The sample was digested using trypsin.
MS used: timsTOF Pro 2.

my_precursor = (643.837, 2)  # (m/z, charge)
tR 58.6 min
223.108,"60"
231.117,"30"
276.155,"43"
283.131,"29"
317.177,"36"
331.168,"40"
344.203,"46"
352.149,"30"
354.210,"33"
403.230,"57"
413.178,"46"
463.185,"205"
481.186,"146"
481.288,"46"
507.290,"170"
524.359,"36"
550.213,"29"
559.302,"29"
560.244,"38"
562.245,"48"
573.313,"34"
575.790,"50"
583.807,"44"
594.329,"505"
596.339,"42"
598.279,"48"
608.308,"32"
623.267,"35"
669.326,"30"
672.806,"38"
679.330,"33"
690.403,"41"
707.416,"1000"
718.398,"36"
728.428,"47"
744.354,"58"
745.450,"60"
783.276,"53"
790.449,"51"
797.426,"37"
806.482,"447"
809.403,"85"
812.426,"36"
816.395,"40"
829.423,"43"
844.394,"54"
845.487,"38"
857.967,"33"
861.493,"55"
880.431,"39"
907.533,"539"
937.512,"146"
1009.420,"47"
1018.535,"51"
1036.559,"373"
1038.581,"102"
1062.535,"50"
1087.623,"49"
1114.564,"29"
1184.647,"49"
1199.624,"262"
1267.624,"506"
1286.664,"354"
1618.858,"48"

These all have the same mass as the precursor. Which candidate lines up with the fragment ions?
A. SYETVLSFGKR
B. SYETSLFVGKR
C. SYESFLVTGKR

SYETVLSFGKR, labeled A.

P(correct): 0.99
Identified fragments: y4 at 507.29 | y5 at 594.33 | y6 at 707.42 | y6^2 at 354.21 | y7 at 806.48 | y8 at 907.53 | y9 at 1036.56 | y10 at 1199.62 | b4 at 481.19 | y6-NH3 at 690.40 | b4-H2O at 463.19 | b5-H2O at 562.25 | a2 at 223.11 | a3 at 352.15 | parent at 1286.66